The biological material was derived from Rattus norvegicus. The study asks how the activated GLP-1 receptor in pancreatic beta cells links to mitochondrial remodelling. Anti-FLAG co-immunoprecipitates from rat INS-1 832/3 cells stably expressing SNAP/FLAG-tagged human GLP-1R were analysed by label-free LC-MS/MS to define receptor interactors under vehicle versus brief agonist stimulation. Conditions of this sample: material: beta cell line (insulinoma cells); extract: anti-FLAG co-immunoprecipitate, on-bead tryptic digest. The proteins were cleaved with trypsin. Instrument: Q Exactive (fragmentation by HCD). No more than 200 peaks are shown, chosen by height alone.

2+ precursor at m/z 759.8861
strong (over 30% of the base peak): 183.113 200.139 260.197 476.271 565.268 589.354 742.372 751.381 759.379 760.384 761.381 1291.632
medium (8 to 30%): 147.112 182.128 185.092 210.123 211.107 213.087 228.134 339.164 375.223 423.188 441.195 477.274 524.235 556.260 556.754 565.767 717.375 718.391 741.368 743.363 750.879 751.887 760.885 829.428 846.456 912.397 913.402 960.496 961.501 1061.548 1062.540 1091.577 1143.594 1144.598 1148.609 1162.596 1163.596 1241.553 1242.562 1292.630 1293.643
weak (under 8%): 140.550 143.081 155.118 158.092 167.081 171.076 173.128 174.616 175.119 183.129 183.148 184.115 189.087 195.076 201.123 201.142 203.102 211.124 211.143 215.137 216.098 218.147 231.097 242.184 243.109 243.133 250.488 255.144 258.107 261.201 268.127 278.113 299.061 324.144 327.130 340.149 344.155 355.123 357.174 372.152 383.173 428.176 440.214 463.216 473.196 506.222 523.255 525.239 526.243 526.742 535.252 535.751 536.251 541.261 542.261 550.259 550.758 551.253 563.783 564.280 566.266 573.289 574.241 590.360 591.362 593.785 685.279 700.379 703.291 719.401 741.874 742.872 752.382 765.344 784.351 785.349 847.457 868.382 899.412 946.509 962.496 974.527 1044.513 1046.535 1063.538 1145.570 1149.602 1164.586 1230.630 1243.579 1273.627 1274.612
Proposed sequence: QVETTNQELTDLK
Posterior probability: 0.99
Other possibilities: none
Mods: none | Molecular formula: C63H107N17O26 | Precursor error: +0.2 ppm | Bonds covered: 11 of 12 | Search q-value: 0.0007 | Species: Rattus norvegicus
Fragment ions: 200.139 -> a(2), 1291.632 -> y(11), 260.197 -> y(2), 476.271 -> y(4), 751.381 -> prec-18^2 13C, 589.354 -> y(5), 750.879 -> prec-18^2, 1292.630 -> y(11) 13C, 1061.548 -> y(9), 1162.596 -> y(10), 147.112 -> y(1), 960.496 -> y(8), 751.887 -> prec-18^2 13C2, 718.391 -> y(6), 210.123 -> b(2)-18, 375.223 -> y(3), 211.107 -> b(2)-17, 1163.596 -> y(10) 13C, 228.134 -> b(2), 1241.553 -> b(11)-18, 961.501 -> y(8) 13C, 185.092 -> internal TT-18, 1293.643 -> y(11) 13C2, 339.164 -> b(3)-18, 441.195 -> b(4)-17, 213.087 -> internal ET-18, 829.428 -> y(7)-17, 1242.562 -> b(11)-18 13C, 846.456 -> y(7), 477.274 -> y(4) 13C, 912.397 -> b(8)-18, 1145.570 -> y(10)-17, 1273.627 -> y(11)-18, 719.401 -> y(6) 13C, 1274.612 -> y(11)-17, 847.457 -> y(7) 13C, 962.496 -> y(8) 13C2, 784.351 -> b(7)-17, 1044.513 -> y(9)-17, 541.261 -> b(5)-18, 242.184 -> y(2)-18, 372.152 -> internal NQE, 243.109 -> internal NQ, 201.142 -> a(2) 13C, 700.379 -> y(6)-18, 203.102 -> internal TT, 590.360 -> y(5) 13C, 752.382 -> prec-18^2 13C3, 261.201 -> y(2) 13C, 573.289 -> y(10)-17^2, 216.098 -> internal TN, 440.214 -> b(4)-18, 357.174 -> b(3), 340.149 -> b(3)-17, 473.196 -> internal TNQE, 344.155 -> internal TNQ, 231.097 -> internal ET, 243.133 -> internal EL, 258.107 -> internal QE, 211.124 -> b(2)-18 13C, 215.137 -> internal LT